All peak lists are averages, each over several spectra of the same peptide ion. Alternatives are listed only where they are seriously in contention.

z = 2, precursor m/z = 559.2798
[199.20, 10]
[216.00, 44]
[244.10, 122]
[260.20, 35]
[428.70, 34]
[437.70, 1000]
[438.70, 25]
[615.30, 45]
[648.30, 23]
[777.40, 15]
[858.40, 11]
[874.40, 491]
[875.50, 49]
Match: GWPETTADLK
Confidence: fairly high, 90%
Next best: none close
Calculated monoisotopic mass: 1116.5451 Da | Intensity explained: 96% | Bonds covered: 4 of 9 | Protein match: Probable 5-methyltetrahydropteroyltriglutamate--homocysteine methyltransferase (met26, Q9UT19) | Protein positions: 741-750 | Taxon: Schizosaccharomyces pombe | Order not fixed by the main ion series: G1-W2, T5-D8, L9-K10
Fragment matches: y2 at 260.20 | y6 at 648.30 | y7 at 777.40 | y8 at 874.40 | y8++ at 437.70 | b2 at 244.10 | b8 at 858.40 | y8-H2O++ at 428.70 | a2 at 216.00 | y8 isotope at 875.50

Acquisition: The sample is from Schizosaccharomyces pombe. The experiment used CID for fragmentation. The fragment scans are low resolution (about ±0.5 m/z).